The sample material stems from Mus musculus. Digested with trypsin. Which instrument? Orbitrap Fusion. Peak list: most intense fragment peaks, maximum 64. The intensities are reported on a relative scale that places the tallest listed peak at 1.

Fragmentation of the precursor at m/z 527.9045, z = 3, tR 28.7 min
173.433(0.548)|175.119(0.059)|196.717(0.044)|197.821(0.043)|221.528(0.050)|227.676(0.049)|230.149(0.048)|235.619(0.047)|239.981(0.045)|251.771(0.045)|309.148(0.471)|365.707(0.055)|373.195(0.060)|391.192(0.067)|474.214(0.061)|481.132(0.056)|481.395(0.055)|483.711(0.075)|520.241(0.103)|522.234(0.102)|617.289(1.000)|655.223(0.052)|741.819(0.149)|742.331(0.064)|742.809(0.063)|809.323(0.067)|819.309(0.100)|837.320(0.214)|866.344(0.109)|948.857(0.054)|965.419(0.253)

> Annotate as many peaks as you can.
175.119 [y1 +R]; 391.192 [y3 +SE]; 520.241 [y4 +E]; 617.289 [y5 +P]; 309.148 [y5^2+]; 373.195 [y6^2+ +K]; 741.819 [y12^2+]; 837.320 [b7]; 965.419 [b8 +K]; 819.309 [b7-H2O]; 230.149 [a3]; 809.323 [a7]; 522.234 [prec-NH3^3+]

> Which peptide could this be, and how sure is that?
VGTRC[Carboxymethyl]C[Carboxymethyl]TKPESER
Certainty: 99%

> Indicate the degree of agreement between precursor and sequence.
That is an error of -0.4 ppm, since the calculated m/z is 527.9047.

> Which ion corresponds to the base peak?
m/z 617.289, ion y5, the last 5 residues (PESER), charge 1+.